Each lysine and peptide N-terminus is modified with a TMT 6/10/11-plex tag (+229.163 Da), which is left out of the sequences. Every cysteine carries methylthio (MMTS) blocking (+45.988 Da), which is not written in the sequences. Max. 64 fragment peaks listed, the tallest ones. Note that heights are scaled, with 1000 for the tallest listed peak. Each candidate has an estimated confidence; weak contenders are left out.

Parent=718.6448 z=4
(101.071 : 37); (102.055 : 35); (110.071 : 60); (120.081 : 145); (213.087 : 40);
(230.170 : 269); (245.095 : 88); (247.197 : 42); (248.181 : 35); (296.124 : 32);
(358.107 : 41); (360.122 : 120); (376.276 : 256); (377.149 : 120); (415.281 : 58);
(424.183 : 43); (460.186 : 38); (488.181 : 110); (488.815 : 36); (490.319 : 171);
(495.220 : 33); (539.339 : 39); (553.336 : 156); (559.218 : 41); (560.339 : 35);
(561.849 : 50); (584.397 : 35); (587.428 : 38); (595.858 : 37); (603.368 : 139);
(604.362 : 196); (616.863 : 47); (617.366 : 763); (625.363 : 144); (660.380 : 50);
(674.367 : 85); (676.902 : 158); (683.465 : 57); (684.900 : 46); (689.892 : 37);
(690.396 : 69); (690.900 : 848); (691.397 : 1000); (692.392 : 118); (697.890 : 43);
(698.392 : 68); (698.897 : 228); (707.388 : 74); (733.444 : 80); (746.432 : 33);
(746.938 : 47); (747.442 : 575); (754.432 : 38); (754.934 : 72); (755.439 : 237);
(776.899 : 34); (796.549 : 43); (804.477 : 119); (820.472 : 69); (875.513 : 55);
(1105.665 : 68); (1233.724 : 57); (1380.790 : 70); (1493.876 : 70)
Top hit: KIEFEQFLPM[+15.9949]MQAISNNK
Conf.: 50%
Not ruled out: KIEFEQFLPMM[+15.9949]QAISNNK, probability 45%
Positional isomers that this scan does not fully resolve.
Protein's organism: Mus musculus
Observed mass: 2870.550 Da
Fragment matches (best match):
101.07	immonium Q
102.06	immonium E
120.08	immonium F
230.17	intact tag
245.10	internal PM[+15.9949]
376.28	y1
415.28	b3 2+
488.82	b4 2+
490.32	y2
553.34	b5 2+
587.43	b1
604.36	y3
617.37	b6 2+
674.37	y4-NH3
690.90	b7 2+
691.40	y4
747.44	b8 2+
804.48	y5
875.51	y6
1105.67	b5
1233.72	b6
1380.79	b7
1493.88	b8

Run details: The origin of the sample is Mus musculus. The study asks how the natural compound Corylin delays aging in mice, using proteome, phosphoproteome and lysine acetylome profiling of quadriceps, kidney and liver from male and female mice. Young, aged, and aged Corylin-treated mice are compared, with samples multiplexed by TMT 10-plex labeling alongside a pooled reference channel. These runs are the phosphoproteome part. Sample details: strain: C57BL/6J; material: quadriceps muscle; extract: TiO2 phosphopeptide enrichment (acetyl-lysine flow-through); sex: female; mixed groups: young, aged, aged + Corylin, pooled reference. The protein sample was treated with trypsin for digestion. What were the spectra measured on? Orbitrap Fusion Lumos.